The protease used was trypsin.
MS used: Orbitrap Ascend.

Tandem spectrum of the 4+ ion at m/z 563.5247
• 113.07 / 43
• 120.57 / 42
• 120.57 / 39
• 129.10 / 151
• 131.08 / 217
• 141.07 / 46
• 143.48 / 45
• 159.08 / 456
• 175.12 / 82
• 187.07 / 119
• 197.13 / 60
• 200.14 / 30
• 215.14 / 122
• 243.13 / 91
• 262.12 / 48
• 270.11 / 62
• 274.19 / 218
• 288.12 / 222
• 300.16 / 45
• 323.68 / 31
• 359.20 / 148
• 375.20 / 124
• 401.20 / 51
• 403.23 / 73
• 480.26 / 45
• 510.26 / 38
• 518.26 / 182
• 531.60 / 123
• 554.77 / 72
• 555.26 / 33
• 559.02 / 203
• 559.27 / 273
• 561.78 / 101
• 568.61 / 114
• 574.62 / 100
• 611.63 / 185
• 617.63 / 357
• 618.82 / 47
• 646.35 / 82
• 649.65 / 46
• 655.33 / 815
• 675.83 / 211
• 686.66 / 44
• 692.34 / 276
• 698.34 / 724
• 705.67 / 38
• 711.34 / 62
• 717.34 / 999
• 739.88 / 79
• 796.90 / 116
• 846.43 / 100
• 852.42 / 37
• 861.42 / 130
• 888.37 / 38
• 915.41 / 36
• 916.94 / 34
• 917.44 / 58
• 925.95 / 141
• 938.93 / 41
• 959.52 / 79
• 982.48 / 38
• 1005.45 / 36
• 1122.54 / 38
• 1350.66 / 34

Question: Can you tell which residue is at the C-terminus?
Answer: R, that is, arginine.

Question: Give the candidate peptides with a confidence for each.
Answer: TGELEENKDIM(diox)LEAKDEVR [strong]

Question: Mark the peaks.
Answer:
* 175.12 = y1+ +R
* 274.19 = y2+ +V
* 403.23 = y3+ +E
* 518.26 = y4+ +D
* 646.35 = y5+ +K
* 323.68 = y5++
* 359.20 = y6++ +A
* 846.43 = y7+ +E
* 959.52 = y8+ +L
* 480.26 = y8++
* 1122.54 = y9+ +M(diox)
* 561.78 = y9++
* 1350.66 = y11+ +DI
* 675.83 = y11++
* 739.88 = y12++ +K
* 796.90 = y13++ +N
* 531.60 = y13+++
* 861.42 = y14++ +E
* 574.62 = y14+++
* 925.95 = y15++ +E
* 617.63 = y15+++
* 982.48 = y16++ +L
* 655.33 = y16+++
* 698.34 = y17+++ +E
* 717.34 = y18+++ +G
* 159.08 = b2+ +TG
* 288.12 = b3+ +E
* 401.20 = b4+ +L
* 852.42 = y14-H2O++
* 916.94 = y15-H2O++
* 917.44 = y15-NH3++
* 141.07 = b2-H2O+
* 270.11 = b3-H2O+
* 131.08 = a2+
* 559.02 = prec-H2O++++
* 559.27 = prec-NH3++++
* 187.07 = internal GE
* 200.14 = internal AK
* 215.14 = internal EL-CO
* 243.13 = internal EL
* 300.16 = internal GEL

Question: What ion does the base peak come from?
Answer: The identity of the m/z 717.34 peak is y18+++: the last 18 residues (GELEENKDIMLEAKDEVR), charge 3+.

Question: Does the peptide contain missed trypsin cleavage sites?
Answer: 2 in total, after K8 and K15.

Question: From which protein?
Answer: Chromosome condensation protein dpy-27 (dpy-27, P48996), residues 354 to 372.